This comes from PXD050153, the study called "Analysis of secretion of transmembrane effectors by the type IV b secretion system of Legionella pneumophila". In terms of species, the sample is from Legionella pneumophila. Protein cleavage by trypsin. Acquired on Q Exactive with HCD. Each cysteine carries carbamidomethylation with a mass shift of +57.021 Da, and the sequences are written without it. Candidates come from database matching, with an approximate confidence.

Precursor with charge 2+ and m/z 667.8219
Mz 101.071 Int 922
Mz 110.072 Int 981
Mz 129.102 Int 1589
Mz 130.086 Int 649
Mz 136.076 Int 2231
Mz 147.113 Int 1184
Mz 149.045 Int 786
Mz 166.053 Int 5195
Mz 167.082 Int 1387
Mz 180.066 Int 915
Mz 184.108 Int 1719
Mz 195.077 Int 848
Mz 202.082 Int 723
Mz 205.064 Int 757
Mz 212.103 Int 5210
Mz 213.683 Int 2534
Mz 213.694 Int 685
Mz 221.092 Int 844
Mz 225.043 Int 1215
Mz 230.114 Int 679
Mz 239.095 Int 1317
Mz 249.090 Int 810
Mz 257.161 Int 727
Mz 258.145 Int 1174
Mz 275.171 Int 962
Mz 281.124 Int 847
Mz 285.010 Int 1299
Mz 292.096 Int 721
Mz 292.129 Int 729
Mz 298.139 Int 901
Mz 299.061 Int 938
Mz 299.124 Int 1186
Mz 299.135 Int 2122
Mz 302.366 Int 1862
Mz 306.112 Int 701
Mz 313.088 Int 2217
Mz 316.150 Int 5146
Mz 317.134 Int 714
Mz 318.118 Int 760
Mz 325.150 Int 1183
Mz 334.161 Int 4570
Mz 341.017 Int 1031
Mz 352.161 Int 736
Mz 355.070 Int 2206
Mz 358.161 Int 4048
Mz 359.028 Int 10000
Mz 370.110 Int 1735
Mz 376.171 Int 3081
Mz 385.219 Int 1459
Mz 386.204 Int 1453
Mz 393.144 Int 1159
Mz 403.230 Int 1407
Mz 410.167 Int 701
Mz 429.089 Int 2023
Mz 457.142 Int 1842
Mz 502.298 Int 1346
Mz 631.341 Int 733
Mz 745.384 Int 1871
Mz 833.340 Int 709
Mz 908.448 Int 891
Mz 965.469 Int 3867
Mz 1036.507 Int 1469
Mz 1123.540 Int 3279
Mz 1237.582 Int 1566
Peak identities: 147.113 = y1; 275.171 = y2; 403.230 = y3; 502.298 = y4; 631.341 = y5; 745.384 = y6; 908.448 = y7; 965.469 = y8; 1036.507 = y9; 1123.540 = y10; 1237.582 = y11; 212.103 = b2; 299.135 = b3; 833.340 = b8; 129.102 = y1-H2O; 130.086 = y1-NH3; 257.161 = y2-H2O; 258.145 = y2-NH3; 385.219 = y3-H2O; 386.204 = y3-NH3; 195.077 = b2-NH3; 281.124 = b3-H2O; 352.161 = b4-H2O; 410.167 = b5-NH3; 184.108 = a2; 292.129 = int AGY; 101.071 = imm(Q); 136.076 = imm(Y)
Peptide matches:
1. PNSAGYNEVQQK (confidence 0.99)
Monoisotopic mass: 1333.6262 Da
Error: +2.2 ppm
Bond coverage: 11 of 11
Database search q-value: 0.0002
From protein: IcmX (IcmY) (icmX, Q5ZS30)
Position in protein: 309-320